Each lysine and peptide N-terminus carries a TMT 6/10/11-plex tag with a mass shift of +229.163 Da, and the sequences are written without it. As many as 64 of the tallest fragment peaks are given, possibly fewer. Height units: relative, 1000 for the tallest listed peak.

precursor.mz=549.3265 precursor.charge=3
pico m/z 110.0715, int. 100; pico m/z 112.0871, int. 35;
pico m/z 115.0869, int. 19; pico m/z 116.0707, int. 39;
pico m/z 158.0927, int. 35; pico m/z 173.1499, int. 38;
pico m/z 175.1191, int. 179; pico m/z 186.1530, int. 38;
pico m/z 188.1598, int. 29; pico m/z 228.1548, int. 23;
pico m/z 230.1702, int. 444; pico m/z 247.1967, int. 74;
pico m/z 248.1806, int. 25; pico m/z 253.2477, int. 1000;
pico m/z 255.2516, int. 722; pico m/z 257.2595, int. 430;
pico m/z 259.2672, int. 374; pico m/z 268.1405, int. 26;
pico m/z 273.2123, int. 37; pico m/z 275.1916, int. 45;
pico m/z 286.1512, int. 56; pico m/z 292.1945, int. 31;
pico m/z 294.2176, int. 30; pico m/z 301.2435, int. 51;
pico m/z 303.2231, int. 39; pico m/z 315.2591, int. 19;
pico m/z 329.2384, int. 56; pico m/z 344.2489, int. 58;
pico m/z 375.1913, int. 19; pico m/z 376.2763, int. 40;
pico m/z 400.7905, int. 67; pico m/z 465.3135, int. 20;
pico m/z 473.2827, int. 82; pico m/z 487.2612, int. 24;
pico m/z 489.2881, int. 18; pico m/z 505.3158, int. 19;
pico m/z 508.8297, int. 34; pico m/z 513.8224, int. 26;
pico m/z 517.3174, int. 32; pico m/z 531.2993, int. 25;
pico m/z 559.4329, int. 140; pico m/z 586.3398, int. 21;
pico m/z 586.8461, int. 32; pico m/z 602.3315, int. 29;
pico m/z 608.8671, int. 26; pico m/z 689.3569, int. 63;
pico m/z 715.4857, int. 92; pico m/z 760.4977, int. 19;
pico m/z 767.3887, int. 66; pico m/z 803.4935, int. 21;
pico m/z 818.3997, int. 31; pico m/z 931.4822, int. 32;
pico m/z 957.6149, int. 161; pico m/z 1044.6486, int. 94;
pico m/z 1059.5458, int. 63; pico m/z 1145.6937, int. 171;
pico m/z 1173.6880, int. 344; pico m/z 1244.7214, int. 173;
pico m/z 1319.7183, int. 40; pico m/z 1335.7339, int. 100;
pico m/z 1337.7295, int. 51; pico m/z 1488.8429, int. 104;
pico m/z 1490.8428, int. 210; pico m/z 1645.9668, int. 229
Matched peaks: imm. R-17 112.0871; y1-17 158.0927; y1 175.1191; whole tag 230.1702; y2-17 286.1512; b1^2 294.2176; y4 473.2827; b5-18^2 513.8224; a1 559.4329; y5 602.3315; y6 689.3569; b2 715.4857; y7 818.3997; y8 931.4822; b4 957.6149; b5 1044.6486; y9 1059.5458; a6 1145.6937; b6 1173.6880; b7 1244.7214; parent 1645.9668
Putative IDs:
* KQLESEAVQR [confident, 99%]
PTMs: only the fixed ones
Precursor mass error: +0.7 ppm
Backbone bonds with an ion: 8 of 9
Protein's organism: Pisum sativum
Stretches of unproven order: V8-Q9

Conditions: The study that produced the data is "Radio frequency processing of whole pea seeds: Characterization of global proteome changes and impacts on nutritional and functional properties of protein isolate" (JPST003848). Taxon: Lathyrus oleraceus subsp. oleraceus. The enzyme used for digestion was trypsin. Measurements were performed with Q Exactive as the instrument.